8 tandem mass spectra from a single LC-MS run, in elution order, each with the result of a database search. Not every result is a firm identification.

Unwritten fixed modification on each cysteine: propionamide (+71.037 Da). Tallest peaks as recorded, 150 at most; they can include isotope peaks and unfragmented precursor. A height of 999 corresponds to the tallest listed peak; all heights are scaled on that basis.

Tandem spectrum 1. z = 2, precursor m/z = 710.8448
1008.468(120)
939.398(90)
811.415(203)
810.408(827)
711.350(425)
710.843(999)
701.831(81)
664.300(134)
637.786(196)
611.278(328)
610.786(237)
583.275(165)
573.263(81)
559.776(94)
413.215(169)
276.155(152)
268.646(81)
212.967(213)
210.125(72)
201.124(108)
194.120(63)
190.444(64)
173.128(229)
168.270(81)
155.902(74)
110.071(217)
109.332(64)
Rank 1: SLSEGHPTAQHEK
Estimated confidence: highly likely, 90%
Modifications: none
Intensity explained: 81%
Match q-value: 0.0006
Precursor neutral mass: 1419.675 Da
Order not fixed by the main ion series: S1-L2, S3-H6, P7-Q10
Fragment assignments:
- parent++, 710.843
- y7, 810.408
- parent++ 13C, 711.350
- b6, 611.278
- y11++, 610.786
- a2, 173.128
- imm. H, 110.071
- y7 13C, 811.415
- b12++, 637.786
- y3, 413.215
- y2, 276.155
- int. PTAQHE, 664.300
- b10, 1008.468
- b2, 201.124
- b11++, 573.263
- parent-H2O++, 701.831

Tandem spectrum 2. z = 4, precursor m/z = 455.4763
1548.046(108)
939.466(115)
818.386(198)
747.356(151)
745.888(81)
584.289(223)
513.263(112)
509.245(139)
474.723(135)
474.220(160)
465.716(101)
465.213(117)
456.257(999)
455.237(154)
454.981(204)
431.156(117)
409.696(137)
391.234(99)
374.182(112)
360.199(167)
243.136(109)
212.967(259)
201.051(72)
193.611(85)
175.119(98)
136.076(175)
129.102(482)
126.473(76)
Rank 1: TKPADM(+15.99)VIEAYSHGQR
Estimated confidence: highly likely, 90%
Modifications: oxidation on M6
Intensity explained: 40%
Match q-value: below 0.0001
Precursor neutral mass: 1817.876 Da
Order not fixed by the main ion series: T1-D5, M6-I8, S12-H13, G14-Q15
Fragment assignments:
- y5, 584.289
- y7, 818.386
- imm. Y, 136.076
- y3, 360.199
- y8++, 474.220
- y6, 747.356
- y7++, 409.696
- y8++ 13C, 474.723
- y8-H2O++, 465.213
- int. PADM(+15.99), 431.156
- y6++, 374.182
- b5, 513.263
- y8-H2O++ 13C, 465.716
- y1, 175.119

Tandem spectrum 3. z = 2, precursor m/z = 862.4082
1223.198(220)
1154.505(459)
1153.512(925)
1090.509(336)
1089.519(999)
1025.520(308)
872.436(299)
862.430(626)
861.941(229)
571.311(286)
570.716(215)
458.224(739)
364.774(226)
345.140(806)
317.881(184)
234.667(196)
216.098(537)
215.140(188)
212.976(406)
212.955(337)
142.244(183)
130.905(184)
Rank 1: SQEIIPFPNTQM(+15.99)M(+15.99)R
Estimated confidence: highly likely, 90%
Modifications: oxidation on M12 and oxidation on M13
Intensity explained: 48%
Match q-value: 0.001
Precursor neutral mass: 1722.802 Da
Order not fixed by the main ion series: S1-Q2, P6-R14
Fragment assignments:
- y9-CH4SO, 1089.519
- y9, 1153.512
- b3, 345.140
- b4, 458.224
- b2, 216.098
- b5, 571.311

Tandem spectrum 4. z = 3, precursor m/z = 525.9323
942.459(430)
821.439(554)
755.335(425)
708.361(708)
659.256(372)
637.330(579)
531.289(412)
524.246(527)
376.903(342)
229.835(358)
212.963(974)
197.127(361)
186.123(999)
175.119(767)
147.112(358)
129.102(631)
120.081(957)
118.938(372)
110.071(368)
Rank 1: TPADCPVIAIDSFR
Estimated confidence: highly likely, 90%
Modifications: only the fixed ones
Intensity explained: 46%
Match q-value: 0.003
Precursor neutral mass: 1574.775 Da
Order not fixed by the main ion series: T1-V7, D11-F13
Fragment assignments:
- imm. F, 120.081
- y1, 175.119
- y6, 708.361
- y5, 637.330
- y7, 821.439
- y4, 524.246
- b7, 755.335
- int. PV, 197.127

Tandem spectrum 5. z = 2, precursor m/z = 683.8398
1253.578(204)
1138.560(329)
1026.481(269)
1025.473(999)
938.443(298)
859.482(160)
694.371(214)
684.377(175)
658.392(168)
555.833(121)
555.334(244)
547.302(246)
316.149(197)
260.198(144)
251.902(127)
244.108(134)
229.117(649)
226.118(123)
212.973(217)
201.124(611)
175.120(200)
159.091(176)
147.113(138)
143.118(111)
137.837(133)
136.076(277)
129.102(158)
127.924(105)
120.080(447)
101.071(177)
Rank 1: LDISDEFSEAIK
Estimated confidence: almost certain, 99%
Modifications: none
Intensity explained: 65%
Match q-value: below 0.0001
Precursor neutral mass: 1365.665 Da
Order not fixed by the main ion series: D5-E6, S8-A10
Fragment assignments:
- y9, 1025.473
- b2, 229.117
- a2, 201.124
- imm. F, 120.080
- y10, 1138.560
- y8, 938.443
- y9 13C, 1026.481
- y5, 547.302
- y6, 694.371
- y11, 1253.578
- int. DIS, 316.149
- y1-H2O, 129.102
- y2, 260.198
- y1, 147.113

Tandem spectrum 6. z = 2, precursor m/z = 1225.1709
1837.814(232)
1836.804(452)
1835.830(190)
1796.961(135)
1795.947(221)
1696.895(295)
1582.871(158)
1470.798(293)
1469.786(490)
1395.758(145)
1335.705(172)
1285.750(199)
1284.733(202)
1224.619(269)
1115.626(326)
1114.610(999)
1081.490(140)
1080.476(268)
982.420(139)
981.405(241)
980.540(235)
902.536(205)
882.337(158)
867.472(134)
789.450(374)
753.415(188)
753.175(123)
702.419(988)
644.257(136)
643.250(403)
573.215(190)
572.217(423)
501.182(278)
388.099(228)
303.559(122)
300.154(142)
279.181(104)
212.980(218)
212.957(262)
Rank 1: LAADPSVVNLGQGLPDISPPVYVK
Estimated confidence: highly likely, 90%
Modifications: none
Intensity explained: 47%
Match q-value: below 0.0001
Precursor neutral mass: 2448.327 Da
Order not fixed by the main ion series: L1-V8, G11-Q12, G13-L14, P15-D16, P19-K24
Fragment assignments:
- y10, 1114.610
- y6, 702.419
- y14, 1469.786
- y7, 789.450
- y16, 1696.895
- y14 13C, 1470.798
- b10, 980.540
- y8, 902.536
- y12, 1284.733
- b8, 753.415
- b14, 1335.705
- y15, 1582.871
- y13-NH3, 1395.758
- b9, 867.472

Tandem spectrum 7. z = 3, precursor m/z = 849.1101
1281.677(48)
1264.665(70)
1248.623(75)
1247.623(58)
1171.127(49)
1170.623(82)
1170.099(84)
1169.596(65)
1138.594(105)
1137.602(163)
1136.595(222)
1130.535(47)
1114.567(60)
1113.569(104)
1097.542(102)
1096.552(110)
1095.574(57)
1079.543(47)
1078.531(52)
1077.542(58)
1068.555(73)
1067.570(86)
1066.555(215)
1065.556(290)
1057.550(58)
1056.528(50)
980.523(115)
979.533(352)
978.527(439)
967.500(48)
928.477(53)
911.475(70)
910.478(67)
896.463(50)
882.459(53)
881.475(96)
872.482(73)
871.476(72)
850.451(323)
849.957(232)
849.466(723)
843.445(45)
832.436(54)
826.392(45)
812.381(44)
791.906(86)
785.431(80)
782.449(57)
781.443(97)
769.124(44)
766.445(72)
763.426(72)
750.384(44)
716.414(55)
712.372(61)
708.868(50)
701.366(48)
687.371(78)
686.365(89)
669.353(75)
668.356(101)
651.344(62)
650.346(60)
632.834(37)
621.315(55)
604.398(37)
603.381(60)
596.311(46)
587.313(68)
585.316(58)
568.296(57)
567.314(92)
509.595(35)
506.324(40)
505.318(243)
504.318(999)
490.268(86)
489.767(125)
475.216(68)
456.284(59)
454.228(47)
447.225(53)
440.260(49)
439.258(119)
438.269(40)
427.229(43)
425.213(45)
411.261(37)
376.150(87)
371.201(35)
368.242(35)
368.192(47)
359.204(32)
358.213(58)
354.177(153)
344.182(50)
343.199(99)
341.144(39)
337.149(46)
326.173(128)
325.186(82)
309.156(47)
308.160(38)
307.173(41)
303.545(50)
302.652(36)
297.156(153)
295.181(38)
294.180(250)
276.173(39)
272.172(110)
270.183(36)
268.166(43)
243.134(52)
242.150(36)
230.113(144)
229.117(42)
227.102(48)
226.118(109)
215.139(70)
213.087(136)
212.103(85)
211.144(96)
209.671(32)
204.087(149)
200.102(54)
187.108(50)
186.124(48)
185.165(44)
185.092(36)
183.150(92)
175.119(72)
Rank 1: QTIIETLEQGPAQASPDYVPIFK
Estimated confidence: almost certain, 99%
Modifications: none
Intensity explained: 58%
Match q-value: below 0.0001
Precursor neutral mass: 2544.308 Da
Order not fixed by the main ion series: Q1-T2, L7-G10, P20-I21, F22-K23
Fragment assignments:
- y4, 504.318
- y8, 978.527
- y8 13C, 979.533
- y9, 1065.556
- y2, 294.180
- y4 13C, 505.318
- y10, 1136.595
- y9 13C, 1066.555
- y10 13C, 1137.602
- int. QGPA, 354.177
- int. PAQ, 297.156
- b2, 230.113
- b2-NH3, 213.087
- b3-NH3, 326.173
- y8++, 489.767
- b4-NH3, 439.258
- b10-NH3, 1096.552
- int. GPA, 226.118
- b10, 1113.569
- y12++, 668.356
- b3, 343.199
- b7-H2O, 781.443
- y7, 881.475
- int. PI, 211.144
- int. PI-CO, 183.150
- b5-H2O, 567.314
- b6, 686.365
- int. PDY, 376.150
- y8++ 13C, 490.268
- b2-H2O, 212.103
- b3-H2O, 325.186
- b6 13C, 687.371
- y11-NH3 13C, 1248.623
- y6, 766.445
- b8-NH3, 911.475
- y11, 1264.665
- int. TI, 215.139
- int. PDYV, 475.216
- b8-H2O, 910.478
- b10 13C, 1114.567
- y5, 603.381
- b4, 456.284
- int. PIF, 358.213
- y11-NH3, 1247.623
- b5, 585.316
- b5-NH3, 568.296
- b7-H2O 13C, 782.449
- b10-H2O, 1095.574
- int. AQ, 200.102
- int. IE, 243.134
- int. IET, 344.182
- b4-NH3 13C, 440.260
- b12, 1281.677
- int. PAQA, 368.192
- parent-NH3+++, 843.445
- y4 13C2, 506.324
- b4-H2O, 438.269
- y2 13C, 295.181
- y11++, 632.834
- int. SP, 185.092

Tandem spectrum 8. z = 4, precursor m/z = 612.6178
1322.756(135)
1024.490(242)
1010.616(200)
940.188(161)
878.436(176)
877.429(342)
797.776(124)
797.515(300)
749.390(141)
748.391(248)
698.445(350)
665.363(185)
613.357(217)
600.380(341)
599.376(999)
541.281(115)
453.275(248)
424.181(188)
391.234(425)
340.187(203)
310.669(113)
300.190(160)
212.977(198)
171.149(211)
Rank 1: IKPTTLQVENISIGGVVVPLELK
Estimated confidence: about even, 60%
Precursor neutral mass: 2446.442 Da
Fragment assignments:
- y5, 599.376
- y6, 698.445
- y5 13C, 600.380
- y7, 797.515
- int. PLE, 340.187
- y10, 1010.616
- y5++, 300.190

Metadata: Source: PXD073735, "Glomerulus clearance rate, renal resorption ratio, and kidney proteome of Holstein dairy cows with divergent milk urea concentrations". The specimen is from Bos taurus. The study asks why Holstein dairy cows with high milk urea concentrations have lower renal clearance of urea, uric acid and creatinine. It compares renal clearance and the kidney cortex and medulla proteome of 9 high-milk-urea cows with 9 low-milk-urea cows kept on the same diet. Conditions of this sample: strain: German Holstein; material: kidney cortex and medulla; medium: total mixed ration, 15% crude protein. Cleaved with trypsin. Measured on Q Exactive HF.